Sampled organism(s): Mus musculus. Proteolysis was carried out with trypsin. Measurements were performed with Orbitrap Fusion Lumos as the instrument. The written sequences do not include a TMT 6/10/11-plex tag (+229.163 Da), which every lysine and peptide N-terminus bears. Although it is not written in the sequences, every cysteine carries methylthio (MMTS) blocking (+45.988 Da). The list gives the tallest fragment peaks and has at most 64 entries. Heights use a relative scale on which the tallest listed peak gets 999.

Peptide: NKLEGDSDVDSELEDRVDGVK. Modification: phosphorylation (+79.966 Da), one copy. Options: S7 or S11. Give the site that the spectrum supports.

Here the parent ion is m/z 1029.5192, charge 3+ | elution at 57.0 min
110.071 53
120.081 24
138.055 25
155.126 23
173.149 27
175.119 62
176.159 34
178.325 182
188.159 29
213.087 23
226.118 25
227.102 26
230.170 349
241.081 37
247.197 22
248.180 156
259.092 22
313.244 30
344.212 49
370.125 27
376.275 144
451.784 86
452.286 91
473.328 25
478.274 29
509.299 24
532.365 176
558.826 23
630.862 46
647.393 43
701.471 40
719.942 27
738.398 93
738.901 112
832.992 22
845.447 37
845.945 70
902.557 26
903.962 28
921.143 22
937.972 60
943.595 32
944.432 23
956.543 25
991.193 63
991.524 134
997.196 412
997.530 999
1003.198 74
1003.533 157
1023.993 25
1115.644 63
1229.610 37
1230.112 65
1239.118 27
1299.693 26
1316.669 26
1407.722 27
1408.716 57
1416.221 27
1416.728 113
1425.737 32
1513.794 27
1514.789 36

S7 is the modified position, so the peptide reads NKLEGDS(ph)DVDSELEDRVDGVK. The evidence from y11²⁺ at 738.398 and y13²⁺ at 845.447 fits S7 and not S11.

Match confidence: 0.99
Annotated peaks:
* 376.275 = y1
* 532.365 = y3
* 647.393 = y4
* 902.557 = y6
* 451.784 = y6²⁺
* 509.299 = y7²⁺
* 738.398 = y11²⁺
* 845.447 = y13²⁺
* 344.212 = b1
* 701.471 = b2
* 943.595 = b4
* 1115.644 = b6
* 1299.693 = b8-H3PO4
* 1513.794 = b10-H3PO4
* 230.170 = tag ion
* 452.286 = y6²⁺+i
* 738.901 = y11²⁺+i
* 845.945 = y13²⁺+i
* 1514.789 = b10-H3PO4+i